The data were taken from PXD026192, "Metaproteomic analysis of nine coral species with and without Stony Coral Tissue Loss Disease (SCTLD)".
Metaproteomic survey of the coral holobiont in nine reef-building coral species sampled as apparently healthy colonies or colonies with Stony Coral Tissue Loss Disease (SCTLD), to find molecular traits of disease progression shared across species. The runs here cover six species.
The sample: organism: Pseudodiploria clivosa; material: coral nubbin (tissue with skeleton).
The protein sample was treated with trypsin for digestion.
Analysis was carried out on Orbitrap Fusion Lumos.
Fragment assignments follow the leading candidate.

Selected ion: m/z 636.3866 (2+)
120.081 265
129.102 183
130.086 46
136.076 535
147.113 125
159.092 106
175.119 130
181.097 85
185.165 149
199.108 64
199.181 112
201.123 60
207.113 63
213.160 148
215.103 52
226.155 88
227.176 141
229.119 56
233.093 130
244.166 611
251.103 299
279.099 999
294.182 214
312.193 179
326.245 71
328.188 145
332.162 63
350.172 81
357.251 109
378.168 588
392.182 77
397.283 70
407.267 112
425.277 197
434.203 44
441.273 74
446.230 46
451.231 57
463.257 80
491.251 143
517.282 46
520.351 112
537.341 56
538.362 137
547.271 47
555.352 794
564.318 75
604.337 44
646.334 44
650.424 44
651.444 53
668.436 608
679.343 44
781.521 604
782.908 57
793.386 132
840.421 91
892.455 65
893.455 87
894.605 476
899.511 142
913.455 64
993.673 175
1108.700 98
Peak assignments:
279.099	b2
555.352	y5
244.166	y2
668.436	y6
781.521	y7
378.168	b3
136.076	imm. Y
894.605	y8
251.103	a2
294.182	int. LPT-H2O
425.277	int. ILPT
129.102	y1-H2O
312.193	int. LPT
993.673	y9
185.165	int. VL-CO
213.160	int. VL
328.188	int. DVL
491.251	b4
227.176	int. LI
147.113	y1
199.181	int. LI-CO
357.251	y3
1108.700	y10
226.155	y2-H2O
181.097	int. PT-H2O
350.172	a3
463.257	a4
441.273	y4-NH3
326.245	int. VLI
199.108	int. PT
537.341	y5-H2O
215.103	int. DV
130.086	y1-NH3
604.337	b5
650.424	y6-H2O
Likeliest peptide: YDVLILPTIPK
Probability: 99%
Modifications: none; Molecular formula: C62H102N12O16; Error: +3.9 ppm; Matched intensity: 77%; Residues whose order the peaks leave open: P7-T8